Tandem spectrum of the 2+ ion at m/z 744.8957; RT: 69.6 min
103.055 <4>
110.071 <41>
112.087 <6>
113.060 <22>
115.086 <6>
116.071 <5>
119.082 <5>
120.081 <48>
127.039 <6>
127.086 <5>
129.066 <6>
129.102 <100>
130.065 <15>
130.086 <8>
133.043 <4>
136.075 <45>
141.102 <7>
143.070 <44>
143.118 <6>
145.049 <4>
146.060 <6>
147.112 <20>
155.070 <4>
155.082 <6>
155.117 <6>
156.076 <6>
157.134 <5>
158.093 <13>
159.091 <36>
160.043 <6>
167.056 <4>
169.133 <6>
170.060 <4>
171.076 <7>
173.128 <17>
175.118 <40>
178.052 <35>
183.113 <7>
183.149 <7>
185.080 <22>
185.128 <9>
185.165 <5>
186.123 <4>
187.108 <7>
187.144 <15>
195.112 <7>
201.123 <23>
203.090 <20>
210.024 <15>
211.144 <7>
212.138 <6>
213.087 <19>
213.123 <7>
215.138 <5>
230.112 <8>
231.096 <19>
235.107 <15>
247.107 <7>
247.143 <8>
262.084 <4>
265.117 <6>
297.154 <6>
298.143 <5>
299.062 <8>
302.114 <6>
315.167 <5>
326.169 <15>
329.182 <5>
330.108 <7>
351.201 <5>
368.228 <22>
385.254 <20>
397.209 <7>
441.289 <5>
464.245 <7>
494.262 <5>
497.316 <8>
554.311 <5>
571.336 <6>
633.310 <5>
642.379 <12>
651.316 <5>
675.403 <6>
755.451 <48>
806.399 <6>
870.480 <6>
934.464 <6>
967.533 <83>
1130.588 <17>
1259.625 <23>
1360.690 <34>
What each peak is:
175.118  y1 +R
385.254  y3 +PL
571.336  y4 +W
642.379  y5 +A
755.451  y6 +I
870.480  y7 +D
967.533  y8 +P
1130.588  y9 +Y
1259.625  y10 +E
1360.690  y11 +T
158.093  y1-NH3
368.228  y3-NH3
554.311  y4-NH3
212.138  b2-H2O
213.123  b2-NH3
326.169  internal PDI
397.209  internal PDIA
112.087  Imm-R-NH3
136.075  Imm-Y
159.091  Imm-W
Potential peptides:
- KTEYPDIAWPLR, 0.99
PTMs: none
Chemical formula: C70H105N17O19
Calculated mass: 1487.7773 Da
Precursor mass error: -0.3 ppm
Explained intensity: 36%
Cleavages seen: 10 of 11
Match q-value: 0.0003
Source protein: Receptor-interacting serine/threonine-protein kinase 2 (Ripk2, P58801)
Residues: 110-121
Precursor neutral mass: 1487.777 Da

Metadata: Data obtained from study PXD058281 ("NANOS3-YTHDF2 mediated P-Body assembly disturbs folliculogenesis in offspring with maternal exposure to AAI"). Derived from Mus musculus. Sample conditions: extract: DDX6 immunoprecipitation. Peptides were produced with trypsin as the protease. Instrument and fragmentation method: Q Exactive HF, HCD.